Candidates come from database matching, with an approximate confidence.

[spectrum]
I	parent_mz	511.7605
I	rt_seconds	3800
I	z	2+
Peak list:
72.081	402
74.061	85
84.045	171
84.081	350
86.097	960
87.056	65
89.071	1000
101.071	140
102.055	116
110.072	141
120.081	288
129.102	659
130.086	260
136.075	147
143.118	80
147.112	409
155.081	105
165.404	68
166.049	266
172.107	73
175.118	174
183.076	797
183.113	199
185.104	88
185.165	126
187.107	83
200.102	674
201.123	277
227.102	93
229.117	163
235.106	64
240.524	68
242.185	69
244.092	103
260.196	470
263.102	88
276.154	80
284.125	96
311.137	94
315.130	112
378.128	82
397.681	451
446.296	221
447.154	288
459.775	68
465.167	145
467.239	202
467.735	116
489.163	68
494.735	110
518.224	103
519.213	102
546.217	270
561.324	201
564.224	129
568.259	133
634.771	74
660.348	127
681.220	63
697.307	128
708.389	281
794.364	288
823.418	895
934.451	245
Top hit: AQDFDSVIK (almost certain, 99%)
PTMs: none
Theoretical neutral mass: 1021.5080 Da
Precursor error: -1.5 ppm
Explained intensity: 57%
Cleavages seen: 6 of 8
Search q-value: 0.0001
Protein match: Aspartate ammonia-lyase (BATR1942_10070, A0ABM5LYH3)
Residues whose order the peaks leave open: A1-Q2, S6-V7
Fragment assignments: 147.112: y1 | 260.196: y2 | 446.296: y4 | 561.324: y5 | 708.389: y6 | 823.418: y7 | 200.102: b2 | 315.130: b3 | 129.102: y1-H2O | 130.086: y1-NH3 | 242.185: y2-H2O | 934.451: y8-NH3 | 467.239: y8-H2O^2 | 183.076: b2-NH3 | 172.107: a2 | 187.107: int SV | 235.106: int DF-CO | 244.092: int QD | 263.102: int DF | 378.128: int DFD | 72.081: Imm-V | 84.045: Imm-Q-NH3 | 84.081: Imm-K-NH3 | 86.097: Imm-L/I | 101.071: Imm-Q | 120.081: Imm-F

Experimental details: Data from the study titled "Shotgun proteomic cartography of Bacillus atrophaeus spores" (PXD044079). The sample was taken from Bacillus atrophaeus ATCC 9372. Conditions of this sample: strain: ATCC 9372; material: spores; extract: SDS-PAGE single band, trypsin digest. Protease used: trypsin. MS used: Q Exactive HF.